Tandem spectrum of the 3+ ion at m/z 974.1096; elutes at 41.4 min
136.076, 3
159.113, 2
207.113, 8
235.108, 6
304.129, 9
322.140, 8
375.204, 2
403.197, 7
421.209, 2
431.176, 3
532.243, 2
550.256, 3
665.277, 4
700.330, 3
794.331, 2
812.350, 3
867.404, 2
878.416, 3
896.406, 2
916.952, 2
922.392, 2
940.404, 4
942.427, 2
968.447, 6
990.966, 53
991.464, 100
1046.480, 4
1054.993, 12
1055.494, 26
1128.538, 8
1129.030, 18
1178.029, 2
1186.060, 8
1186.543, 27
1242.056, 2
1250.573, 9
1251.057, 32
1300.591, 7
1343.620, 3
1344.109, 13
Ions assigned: y17++ at 942.427; y18++ +P at 990.966; y19++ +Q at 1054.993; y20++ +F at 1128.538; y21++ +D at 1186.060; y22++ +E at 1250.573; y24++ +SV at 1343.620; b2 +AY at 235.108; b3 +S at 322.140; b4 +V at 421.209; b5 +E at 550.256; b6 +D at 665.277; b7 +F at 812.350; b8 +Q at 940.404; y19-NH3++ at 1046.480; y22-NH3++ at 1242.056; b3-H2O at 304.129; b4-H2O at 403.197; b5-H2O at 532.243; b7-H2O at 794.331; b8-H2O at 922.392; a2 at 207.113; parent-NH3+++ at 968.447; int SVED at 431.176; immonium Y at 136.076; y18++ 13C at 991.464; y19++ 13C at 1055.494
Leading candidate: AYSVEDFQPENLESGGVFRNGTC(cam)TSR
Certainty: 90%
Modifications: carbamidomethylation on C23
Calculated mass: 2919.3093 Da
Intensity explained: 72%
Bonds covered: 8 of 25
Precursor neutral mass: 2919.307 Da

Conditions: Recorded for this sample: run type: standard. Ion dissociation was performed by HCD. The sample consists of synthetic peptides.